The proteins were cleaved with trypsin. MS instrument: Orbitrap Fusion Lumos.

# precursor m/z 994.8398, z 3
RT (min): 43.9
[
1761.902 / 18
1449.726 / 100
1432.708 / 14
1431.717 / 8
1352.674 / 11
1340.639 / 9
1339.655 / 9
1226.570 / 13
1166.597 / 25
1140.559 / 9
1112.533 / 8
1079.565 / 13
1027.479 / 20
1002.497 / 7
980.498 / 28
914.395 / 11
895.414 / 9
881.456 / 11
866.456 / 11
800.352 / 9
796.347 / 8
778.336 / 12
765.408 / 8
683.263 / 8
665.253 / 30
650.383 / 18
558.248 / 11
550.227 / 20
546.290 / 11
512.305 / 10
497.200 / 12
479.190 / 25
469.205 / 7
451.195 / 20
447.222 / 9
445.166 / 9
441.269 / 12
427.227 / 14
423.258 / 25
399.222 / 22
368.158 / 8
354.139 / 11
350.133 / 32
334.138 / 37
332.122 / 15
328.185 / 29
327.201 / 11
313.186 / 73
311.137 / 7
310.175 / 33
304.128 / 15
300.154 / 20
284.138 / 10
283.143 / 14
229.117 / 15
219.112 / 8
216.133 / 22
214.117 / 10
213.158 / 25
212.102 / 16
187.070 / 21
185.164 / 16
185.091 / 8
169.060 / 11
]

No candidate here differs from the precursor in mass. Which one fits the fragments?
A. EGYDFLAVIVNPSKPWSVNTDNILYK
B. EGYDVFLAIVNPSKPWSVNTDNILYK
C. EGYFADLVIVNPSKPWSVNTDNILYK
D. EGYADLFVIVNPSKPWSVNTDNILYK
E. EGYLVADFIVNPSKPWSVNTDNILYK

The answer is C.

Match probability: 0.99
Matched peaks: 169.06 is b2-H2O, 185.09 is internal-PS, 185.16 is internal-LV-CO, 187.07 is b2, 212.10 is internal-NP, 213.16 is internal-LV, 214.12 is internal-VN, 216.13 is internal-SK, 219.11 is internal-FA, 229.12 is internal-DL, 283.14 is internal-YF-CO, 284.14 is internal-PW, 300.15 is internal-ADL, 310.18 is y2, 311.14 is internal-YF, 313.19 is internal-PSK, 327.20 is internal-IVN, 328.19 is internal-DLV, 332.12 is b3-H2O, 334.14 is internal-FAD, 350.13 is b3, 368.16 is internal-GYF, 399.22 is internal-ADLV, 423.26 is y3, 427.23 is internal-NPSK, 441.27 is internal-DLVI, 445.17 is internal-NTDN, 447.22 is internal-FADL, 469.21 is a4, 479.19 is b4-H2O, 497.20 is b4, 550.23 is b5-H2O, 650.38 is y5, 665.25 is b6-H2O, 683.26 is b6, 765.41 is y6, 778.34 is b7-H2O, 796.35 is b7, 866.46 is y7, 881.46 is y15 2+, 895.41 is b8, 980.50 is y8, 1079.57 is y9, 1166.60 is y10, 1352.67 is y11, 1431.72 is y12-H2O, 1432.71 is y12-NH3, 1449.73 is y12, 1761.90 is y15